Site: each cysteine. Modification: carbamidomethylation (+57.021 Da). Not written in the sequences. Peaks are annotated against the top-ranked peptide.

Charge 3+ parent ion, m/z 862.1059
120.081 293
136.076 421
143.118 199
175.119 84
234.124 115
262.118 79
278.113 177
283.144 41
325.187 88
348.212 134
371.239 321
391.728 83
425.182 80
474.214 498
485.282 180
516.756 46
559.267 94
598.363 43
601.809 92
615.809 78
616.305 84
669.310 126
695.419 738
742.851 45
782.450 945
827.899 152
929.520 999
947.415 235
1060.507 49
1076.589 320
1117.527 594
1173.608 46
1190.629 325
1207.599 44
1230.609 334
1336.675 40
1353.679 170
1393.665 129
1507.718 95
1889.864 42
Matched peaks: 120.081 imm(F), 136.076 imm(Y), 143.118 a2, 175.119 y1, 234.124 int(NF-CO), 262.118 int(NF), 278.113 int(YN), 325.187 int(PLN), 348.212 y6++, 371.239 y3, 391.728 y7++, 425.182 int(YNF), 485.282 y4, 559.267 b10++, 598.363 y5, 615.809 b11++, 616.305 b11++ isotope, 695.419 y6, 782.450 y7, 827.899 b14++, 929.520 y8, 1076.589 y9, 1117.527 b10, 1173.608 y10-NH3, 1190.629 y10, 1230.609 b11, 1336.675 y11-NH3, 1393.665 b12, 1507.718 b13
Matches: {"GLPYRATENDIYNFFSPLNPVR selected as M+1": 0.90}
Theoretical neutral mass: 2582.2918 Da
Explained intensity: 84%
From protein: Heterogeneous nuclear ribonucleoprotein H (HNRNPH1, P31943)
Observed mass: 2583.296 Da (M+1 peak)

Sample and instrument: Organism: Homo sapiens. Affinity purification of tagged Nematostella GW182 constructs (full length, CED domain, CED tryptophan-to-alanine mutant, CED deletion, DNAJ fragment) or GST from HEK293 cell lysates, followed by LC-MS/MS on a Q Exactive. Recorded for this sample: strain: HEK293; material: cells; method: affinity purification LC-MS/MS, Q Exactive. The protein sample was treated with trypsin for digestion. Fragmented by HCD.